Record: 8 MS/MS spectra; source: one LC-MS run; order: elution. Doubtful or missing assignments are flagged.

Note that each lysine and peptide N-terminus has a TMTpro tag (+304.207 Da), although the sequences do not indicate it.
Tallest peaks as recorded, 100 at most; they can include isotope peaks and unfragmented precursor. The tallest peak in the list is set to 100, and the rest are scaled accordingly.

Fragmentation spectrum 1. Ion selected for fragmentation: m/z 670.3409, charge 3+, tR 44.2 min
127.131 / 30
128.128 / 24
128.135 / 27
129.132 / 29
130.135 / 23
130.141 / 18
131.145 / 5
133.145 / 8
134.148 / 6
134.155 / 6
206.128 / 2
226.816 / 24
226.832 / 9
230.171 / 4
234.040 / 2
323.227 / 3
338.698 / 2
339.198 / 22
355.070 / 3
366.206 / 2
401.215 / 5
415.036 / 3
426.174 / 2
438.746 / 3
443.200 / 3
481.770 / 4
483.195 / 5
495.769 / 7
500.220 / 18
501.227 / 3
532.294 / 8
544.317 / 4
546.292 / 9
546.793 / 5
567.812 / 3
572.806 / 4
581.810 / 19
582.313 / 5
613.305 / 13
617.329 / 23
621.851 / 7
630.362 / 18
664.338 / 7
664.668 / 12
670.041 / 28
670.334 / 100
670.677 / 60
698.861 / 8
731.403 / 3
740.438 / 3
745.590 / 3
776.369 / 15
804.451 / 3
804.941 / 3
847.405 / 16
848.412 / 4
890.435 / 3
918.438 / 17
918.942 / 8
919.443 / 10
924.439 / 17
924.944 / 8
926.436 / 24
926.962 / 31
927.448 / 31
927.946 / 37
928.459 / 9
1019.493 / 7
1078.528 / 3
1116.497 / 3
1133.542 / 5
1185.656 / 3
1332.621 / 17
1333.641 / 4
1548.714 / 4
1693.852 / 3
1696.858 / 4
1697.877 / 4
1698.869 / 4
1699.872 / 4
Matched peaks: 443.200 -> y4; 500.220 -> y5; 613.305 -> y6; 776.369 -> y7; 847.405 -> y8; 918.438 -> y9; 1019.493 -> y10; 1133.542 -> y11; 1332.621 -> y13; 1548.714 -> y15; 339.198 -> b3++; 438.746 -> b5++; 495.769 -> b6++; 546.292 -> b7++; 581.810 -> b8++; 617.329 -> b9++; 698.861 -> b10++; 426.174 -> y4-NH3; 483.195 -> y5-NH3; 1116.497 -> y11-NH3; 731.403 -> b4-NH3; 366.206 -> b4-NH3++; 572.806 -> b8-H2O++; 664.338 -> parent-H2O+++; 664.668 -> parent-NH3+++; 127.131 -> reporter ion; 128.128 -> reporter ion; 128.135 -> reporter ion; 129.132 -> reporter ion; 130.135 -> reporter ion; 130.141 -> reporter ion; 131.145 -> reporter ion; 133.145 -> reporter ion; 134.148 -> reporter ion; 134.155 -> reporter ion; 501.227 -> y5 isotope; 546.793 -> b7++ isotope; 582.313 -> b8++ isotope; 848.412 -> y8 isotope; 919.443 -> y9 isotope
Hits: {"RTDAQNTAAYIGNGD(-18.01)R": "65%"}

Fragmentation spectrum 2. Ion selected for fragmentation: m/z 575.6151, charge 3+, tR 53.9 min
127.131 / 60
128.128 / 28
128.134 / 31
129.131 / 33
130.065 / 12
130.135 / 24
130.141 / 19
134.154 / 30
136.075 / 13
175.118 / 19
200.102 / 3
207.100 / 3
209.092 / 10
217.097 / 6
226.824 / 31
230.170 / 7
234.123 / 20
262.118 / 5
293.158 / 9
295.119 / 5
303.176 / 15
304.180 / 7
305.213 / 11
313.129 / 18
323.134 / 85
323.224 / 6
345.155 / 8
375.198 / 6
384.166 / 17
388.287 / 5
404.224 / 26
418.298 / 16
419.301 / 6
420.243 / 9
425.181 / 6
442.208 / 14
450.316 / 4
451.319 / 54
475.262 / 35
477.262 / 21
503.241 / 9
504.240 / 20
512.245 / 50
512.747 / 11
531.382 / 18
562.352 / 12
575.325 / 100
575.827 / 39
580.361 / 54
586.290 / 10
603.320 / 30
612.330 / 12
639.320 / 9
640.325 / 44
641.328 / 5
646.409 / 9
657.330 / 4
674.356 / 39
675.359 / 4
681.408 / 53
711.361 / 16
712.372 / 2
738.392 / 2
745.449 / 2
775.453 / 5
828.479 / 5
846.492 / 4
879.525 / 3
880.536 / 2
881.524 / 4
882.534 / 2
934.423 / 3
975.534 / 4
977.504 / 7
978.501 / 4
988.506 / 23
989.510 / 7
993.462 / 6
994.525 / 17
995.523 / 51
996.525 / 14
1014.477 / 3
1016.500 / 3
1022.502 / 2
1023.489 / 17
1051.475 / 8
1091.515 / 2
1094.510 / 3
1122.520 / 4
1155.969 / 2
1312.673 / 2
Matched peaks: 175.118 -> y1; 404.224 -> y4; 475.262 -> y5; 603.320 -> y6; 674.356 -> y7; 1014.477 -> y10; 420.243 -> b1; 477.262 -> b2; 640.325 -> b3; 711.361 -> b4; 1051.475 -> b7; 1122.520 -> b8; 586.290 -> y6-NH3; 293.158 -> y6-H2O++; 657.330 -> y7-NH3; 612.330 -> a3; 1023.489 -> a7; 136.075 -> Y immonium; 305.213 -> cleaved tag; 127.131 -> reporter ion; 128.128 -> reporter ion; 128.134 -> reporter ion; 129.131 -> reporter ion; 130.135 -> reporter ion; 130.141 -> reporter ion; 134.154 -> reporter ion; 641.328 -> b3 isotope; 675.359 -> y7 isotope
Hits: {"DGYAD(-18.01)GWAQAGTAR": "75%"}

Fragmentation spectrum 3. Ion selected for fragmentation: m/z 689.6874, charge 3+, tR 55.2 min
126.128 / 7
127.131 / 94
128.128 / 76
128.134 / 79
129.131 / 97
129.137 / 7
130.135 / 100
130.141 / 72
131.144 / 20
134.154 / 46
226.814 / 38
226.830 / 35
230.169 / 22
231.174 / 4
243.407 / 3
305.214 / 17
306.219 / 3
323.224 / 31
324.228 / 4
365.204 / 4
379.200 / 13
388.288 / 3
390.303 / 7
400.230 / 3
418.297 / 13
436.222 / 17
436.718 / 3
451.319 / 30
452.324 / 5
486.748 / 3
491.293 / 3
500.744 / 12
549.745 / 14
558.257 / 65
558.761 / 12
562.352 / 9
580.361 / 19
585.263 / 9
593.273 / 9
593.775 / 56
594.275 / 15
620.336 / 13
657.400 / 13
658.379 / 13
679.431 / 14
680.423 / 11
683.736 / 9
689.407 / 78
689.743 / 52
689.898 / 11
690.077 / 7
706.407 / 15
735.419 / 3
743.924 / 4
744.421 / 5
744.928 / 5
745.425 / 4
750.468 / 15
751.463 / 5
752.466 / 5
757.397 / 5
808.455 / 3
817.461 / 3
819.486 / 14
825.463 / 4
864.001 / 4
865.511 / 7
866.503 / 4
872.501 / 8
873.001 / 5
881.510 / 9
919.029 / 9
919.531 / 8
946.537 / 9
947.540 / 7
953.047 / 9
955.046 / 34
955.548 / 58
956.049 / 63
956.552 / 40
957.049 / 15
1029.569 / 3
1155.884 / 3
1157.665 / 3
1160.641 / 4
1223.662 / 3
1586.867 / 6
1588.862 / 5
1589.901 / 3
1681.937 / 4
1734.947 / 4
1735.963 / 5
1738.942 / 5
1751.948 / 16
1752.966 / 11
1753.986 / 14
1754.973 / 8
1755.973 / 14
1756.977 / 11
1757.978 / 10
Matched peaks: 451.319 -> y1; 580.361 -> y2; 679.431 -> y3; 750.468 -> y4; 881.510 -> y5; 491.293 -> b1; 620.336 -> b2; 757.397 -> b3; 379.200 -> b3++; 436.222 -> b4++; 500.744 -> b5++; 558.257 -> b6++; 593.775 -> b7++; 562.352 -> y2-H2O; 549.745 -> b6-NH3++; 585.263 -> b7-NH3++; 305.214 -> cleaved tag; 126.128 -> reporter ion; 127.131 -> reporter ion; 128.128 -> reporter ion; 128.134 -> reporter ion; 129.131 -> reporter ion; 129.137 -> reporter ion; 130.135 -> reporter ion; 130.141 -> reporter ion; 131.144 -> reporter ion; 134.154 -> reporter ion; 306.219 -> cleaved tag isotope; 452.324 -> y1 isotope; 558.761 -> b6++ isotope; 594.275 -> b7++ isotope
Hits: {"WEHNQ(+0.98)DAMAVEK": "90%", "WEHN(+0.98)QDAMAVEK": "10%"}
These differ only in where the modification sits.

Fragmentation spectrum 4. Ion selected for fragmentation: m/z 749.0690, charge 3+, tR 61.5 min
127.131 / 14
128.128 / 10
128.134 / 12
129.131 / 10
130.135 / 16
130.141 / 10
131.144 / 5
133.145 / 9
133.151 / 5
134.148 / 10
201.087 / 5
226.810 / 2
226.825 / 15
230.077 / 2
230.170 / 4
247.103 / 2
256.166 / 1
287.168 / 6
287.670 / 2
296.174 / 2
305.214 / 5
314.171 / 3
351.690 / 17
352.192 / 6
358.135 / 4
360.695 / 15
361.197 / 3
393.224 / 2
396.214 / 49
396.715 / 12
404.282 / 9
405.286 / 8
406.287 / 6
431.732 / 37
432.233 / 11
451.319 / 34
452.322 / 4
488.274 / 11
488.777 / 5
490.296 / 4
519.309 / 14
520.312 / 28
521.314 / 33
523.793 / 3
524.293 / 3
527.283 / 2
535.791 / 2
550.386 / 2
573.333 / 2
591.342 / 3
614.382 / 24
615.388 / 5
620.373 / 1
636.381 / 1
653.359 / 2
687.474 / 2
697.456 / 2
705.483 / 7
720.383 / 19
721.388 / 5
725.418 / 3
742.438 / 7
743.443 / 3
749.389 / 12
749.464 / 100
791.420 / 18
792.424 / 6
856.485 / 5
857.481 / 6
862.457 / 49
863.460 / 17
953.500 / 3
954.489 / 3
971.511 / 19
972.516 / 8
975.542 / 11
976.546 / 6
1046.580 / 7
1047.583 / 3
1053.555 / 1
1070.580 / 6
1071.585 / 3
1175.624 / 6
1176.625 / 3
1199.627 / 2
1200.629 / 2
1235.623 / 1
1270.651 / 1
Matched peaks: 451.319 -> y1; 614.382 -> y2; 742.438 -> y3; 856.485 -> y4; 971.511 -> y5; 1070.580 -> y6; 535.791 -> y6++; 1199.627 -> y7; 1270.651 -> y8; 490.296 -> b2; 591.342 -> b3; 720.383 -> b4; 791.420 -> b5; 862.457 -> b6; 975.542 -> b7; 1046.580 -> b8; 1175.624 -> b9; 725.418 -> y3-NH3; 954.489 -> y5-NH3; 1053.555 -> y6-NH3; 527.283 -> y6-NH3++; 573.333 -> b3-H2O; 201.087 -> int. EA; 230.077 -> int. N(+0.98)N; 256.166 -> int. AAL; 314.171 -> int. LAE; 358.135 -> int. N(+0.98)NQ; 305.214 -> cleaved tag; 127.131 -> reporter ion; 128.128 -> reporter ion; 128.134 -> reporter ion; 129.131 -> reporter ion; 130.135 -> reporter ion; 130.141 -> reporter ion; 131.144 -> reporter ion; 133.145 -> reporter ion; 133.151 -> reporter ion; 134.148 -> reporter ion; 452.322 -> y1 isotope; 615.388 -> y2 isotope; 721.388 -> b4 isotope; 743.443 -> y3 isotope; 792.424 -> b5 isotope; 863.460 -> b6 isotope; 972.516 -> y5 isotope; 976.546 -> b7 isotope; 1047.583 -> b8 isotope; 1071.585 -> y6 isotope; 1176.625 -> b9 isotope; 1200.629 -> y7 isotope
Hits: {"NATEAALAEVN(+0.98)NQYK": "50%", "NATEAALAEVNN(+0.98)QYK": "45%"}
These differ only in where the modification sits.

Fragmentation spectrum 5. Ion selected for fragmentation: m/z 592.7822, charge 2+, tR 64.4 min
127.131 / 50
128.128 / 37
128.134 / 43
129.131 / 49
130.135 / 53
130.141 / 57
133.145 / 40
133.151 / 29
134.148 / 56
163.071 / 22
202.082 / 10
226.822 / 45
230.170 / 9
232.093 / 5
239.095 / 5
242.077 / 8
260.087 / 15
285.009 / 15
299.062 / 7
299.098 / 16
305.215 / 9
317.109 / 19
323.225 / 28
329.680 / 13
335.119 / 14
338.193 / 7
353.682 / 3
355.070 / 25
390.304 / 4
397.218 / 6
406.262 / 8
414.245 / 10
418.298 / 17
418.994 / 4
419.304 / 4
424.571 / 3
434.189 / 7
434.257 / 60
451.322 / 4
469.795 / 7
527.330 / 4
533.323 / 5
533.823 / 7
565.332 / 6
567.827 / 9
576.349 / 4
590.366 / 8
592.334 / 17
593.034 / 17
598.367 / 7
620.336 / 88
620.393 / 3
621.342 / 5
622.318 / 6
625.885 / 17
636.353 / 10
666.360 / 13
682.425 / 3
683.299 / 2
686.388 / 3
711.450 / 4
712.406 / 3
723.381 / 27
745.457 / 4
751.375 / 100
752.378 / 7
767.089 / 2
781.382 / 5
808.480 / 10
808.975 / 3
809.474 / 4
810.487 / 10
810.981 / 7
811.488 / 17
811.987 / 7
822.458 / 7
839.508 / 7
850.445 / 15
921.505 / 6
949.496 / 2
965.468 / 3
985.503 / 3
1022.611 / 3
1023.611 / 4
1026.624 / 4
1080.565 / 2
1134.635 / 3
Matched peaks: 163.071 -> y2; 335.119 -> y4; 434.189 -> y5; 434.257 -> b1; 620.336 -> b2; 751.375 -> b3; 850.445 -> b4; 965.468 -> b5; 202.082 -> y3-H2O; 317.109 -> y4-H2O; 406.262 -> a1; 723.381 -> a3; 242.077 -> int. DGS-H2O; 260.087 -> int. DGS; 305.215 -> cleaved tag; 127.131 -> reporter ion; 128.128 -> reporter ion; 128.134 -> reporter ion; 129.131 -> reporter ion; 130.135 -> reporter ion; 130.141 -> reporter ion; 133.145 -> reporter ion; 133.151 -> reporter ion; 134.148 -> reporter ion; 621.342 -> b2 isotope; 752.378 -> b3 isotope
Hits: {"EWMVDGSG": "98%"}

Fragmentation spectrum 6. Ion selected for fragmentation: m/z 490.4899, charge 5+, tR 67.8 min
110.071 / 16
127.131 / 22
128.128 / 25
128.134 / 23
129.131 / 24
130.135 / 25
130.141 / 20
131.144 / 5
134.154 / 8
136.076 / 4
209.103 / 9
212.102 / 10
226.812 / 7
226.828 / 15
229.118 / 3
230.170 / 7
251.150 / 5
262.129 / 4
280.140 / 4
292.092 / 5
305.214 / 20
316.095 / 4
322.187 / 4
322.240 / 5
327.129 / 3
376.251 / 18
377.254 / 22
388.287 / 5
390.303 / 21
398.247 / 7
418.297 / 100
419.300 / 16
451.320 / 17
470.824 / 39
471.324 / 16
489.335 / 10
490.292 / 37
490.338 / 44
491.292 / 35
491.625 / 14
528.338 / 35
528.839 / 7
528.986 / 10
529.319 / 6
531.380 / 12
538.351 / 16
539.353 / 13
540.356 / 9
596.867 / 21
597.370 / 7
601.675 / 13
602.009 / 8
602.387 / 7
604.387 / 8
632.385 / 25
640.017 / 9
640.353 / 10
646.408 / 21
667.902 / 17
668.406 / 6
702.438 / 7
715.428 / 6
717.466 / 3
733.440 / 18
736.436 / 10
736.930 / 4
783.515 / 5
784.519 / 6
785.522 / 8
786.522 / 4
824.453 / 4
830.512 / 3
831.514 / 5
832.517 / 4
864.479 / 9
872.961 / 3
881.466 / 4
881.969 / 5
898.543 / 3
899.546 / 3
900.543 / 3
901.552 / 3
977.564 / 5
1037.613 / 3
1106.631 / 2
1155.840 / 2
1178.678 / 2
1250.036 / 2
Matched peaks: 451.320 -> y1; 470.824 -> y3++; 528.338 -> y4++; 596.867 -> y5++; 398.247 -> y5+++; 632.385 -> y6++; 667.902 -> y7++; 736.436 -> y8++; 528.986 -> y9+++; 601.675 -> y11+++; 640.017 -> y12+++; 418.297 -> b1; 531.380 -> b2; 646.408 -> b3; 733.440 -> b4; 864.479 -> b5; 977.564 -> b6; 715.428 -> b4-H2O; 390.303 -> a1; 209.103 -> int. HA; 229.118 -> int. ID; 251.150 -> int. IH; 280.140 -> int. HAA; 322.187 -> int. IHA; 110.071 -> H immonium; 305.214 -> cleaved tag; 127.131 -> reporter ion; 128.128 -> reporter ion; 128.134 -> reporter ion; 129.131 -> reporter ion; 130.135 -> reporter ion; 130.141 -> reporter ion; 131.144 -> reporter ion; 134.154 -> reporter ion; 419.300 -> b1 isotope; 471.324 -> y3++ isotope; 528.839 -> y4++ isotope; 529.319 -> y9+++ isotope; 597.370 -> y5++ isotope; 602.009 -> y11+++ isotope; 640.353 -> y12+++ isotope; 668.406 -> y7++ isotope
Hits: {"IIDSMIHAAHN(+0.98)GKK": "99%"}

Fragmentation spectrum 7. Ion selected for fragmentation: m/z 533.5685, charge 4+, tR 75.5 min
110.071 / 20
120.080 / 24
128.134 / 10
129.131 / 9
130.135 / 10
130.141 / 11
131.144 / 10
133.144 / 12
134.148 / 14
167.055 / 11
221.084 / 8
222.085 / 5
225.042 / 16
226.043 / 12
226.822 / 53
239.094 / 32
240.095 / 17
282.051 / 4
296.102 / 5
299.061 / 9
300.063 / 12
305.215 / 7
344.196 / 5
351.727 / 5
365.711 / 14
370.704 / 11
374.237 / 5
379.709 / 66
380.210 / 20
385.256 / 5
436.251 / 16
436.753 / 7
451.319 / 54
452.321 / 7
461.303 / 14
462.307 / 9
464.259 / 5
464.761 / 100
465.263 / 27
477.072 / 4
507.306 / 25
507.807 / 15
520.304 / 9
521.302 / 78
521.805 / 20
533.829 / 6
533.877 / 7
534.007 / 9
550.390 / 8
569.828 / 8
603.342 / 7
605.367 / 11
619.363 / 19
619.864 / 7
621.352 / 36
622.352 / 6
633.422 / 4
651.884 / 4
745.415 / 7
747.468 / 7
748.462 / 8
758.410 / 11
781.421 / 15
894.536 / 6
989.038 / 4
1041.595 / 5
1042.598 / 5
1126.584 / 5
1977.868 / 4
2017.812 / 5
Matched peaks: 451.319 -> y1; 550.390 -> y2; 633.422 -> y3; 747.468 -> y4; 374.237 -> y4++; 894.536 -> y5; 520.304 -> b3; 621.352 -> b4; 758.410 -> b5; 379.709 -> b5++; 436.251 -> b6++; 464.761 -> b7++; 1041.595 -> b8; 521.302 -> b8++; 569.828 -> b9++; 619.363 -> b10++; 603.342 -> b4-H2O; 370.704 -> b5-H2O++; 344.196 -> int. PVF; 110.071 -> H immonium; 120.080 -> F immonium; 305.215 -> cleaved tag; 128.134 -> reporter ion; 129.131 -> reporter ion; 130.135 -> reporter ion; 130.141 -> reporter ion; 131.144 -> reporter ion; 133.144 -> reporter ion; 134.148 -> reporter ion; 380.210 -> b5++ isotope; 436.753 -> b6++ isotope; 452.321 -> y1 isotope; 465.263 -> b7++ isotope; 521.805 -> b8++ isotope; 619.864 -> b10++ isotope; 622.352 -> b4 isotope; 1042.598 -> b8 isotope
Hits: {"GGTTHIGLPVFNT(-18.01)VK": "90%"}

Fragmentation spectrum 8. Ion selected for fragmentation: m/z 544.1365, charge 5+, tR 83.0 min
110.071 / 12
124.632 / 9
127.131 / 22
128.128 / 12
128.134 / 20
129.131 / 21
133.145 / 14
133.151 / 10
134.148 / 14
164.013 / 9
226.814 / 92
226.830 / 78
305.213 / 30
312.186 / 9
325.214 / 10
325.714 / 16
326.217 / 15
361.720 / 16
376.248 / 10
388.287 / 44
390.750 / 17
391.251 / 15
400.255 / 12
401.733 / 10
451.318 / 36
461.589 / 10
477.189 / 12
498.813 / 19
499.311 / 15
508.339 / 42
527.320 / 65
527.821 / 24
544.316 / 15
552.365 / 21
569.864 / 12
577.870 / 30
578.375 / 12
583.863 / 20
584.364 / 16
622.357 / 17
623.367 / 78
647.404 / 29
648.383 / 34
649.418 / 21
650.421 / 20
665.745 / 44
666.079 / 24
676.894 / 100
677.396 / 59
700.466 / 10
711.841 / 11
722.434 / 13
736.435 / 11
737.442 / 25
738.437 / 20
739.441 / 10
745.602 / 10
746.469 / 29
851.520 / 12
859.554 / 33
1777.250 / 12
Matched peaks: 451.318 -> y1; 508.339 -> y2; 623.367 -> y3; 312.186 -> y3++; 722.434 -> y4; 361.720 -> y4++; 577.870 -> y5++; 376.248 -> b1; 647.404 -> b4; 746.469 -> b5; 859.554 -> b6; 498.813 -> b7++; 527.320 -> b8++; 583.863 -> b9++; 648.383 -> b10++; 676.894 -> b11++; 665.745 -> b14+++; 700.466 -> int. GPIK; 110.071 -> H immonium; 305.213 -> cleaved tag; 127.131 -> reporter ion; 128.128 -> reporter ion; 128.134 -> reporter ion; 129.131 -> reporter ion; 133.145 -> reporter ion; 133.151 -> reporter ion; 134.148 -> reporter ion; 499.311 -> b7++ isotope; 527.821 -> b8++ isotope; 578.375 -> y5++ isotope; 584.364 -> b9++ isotope; 666.079 -> b14+++ isotope; 677.396 -> b11++ isotope
Hits: {"AISAVIHGLEGPIKVN(+0.98)GK": "99%"}

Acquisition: Digestion was done with trypsin. Instrument: Orbitrap Fusion Lumos.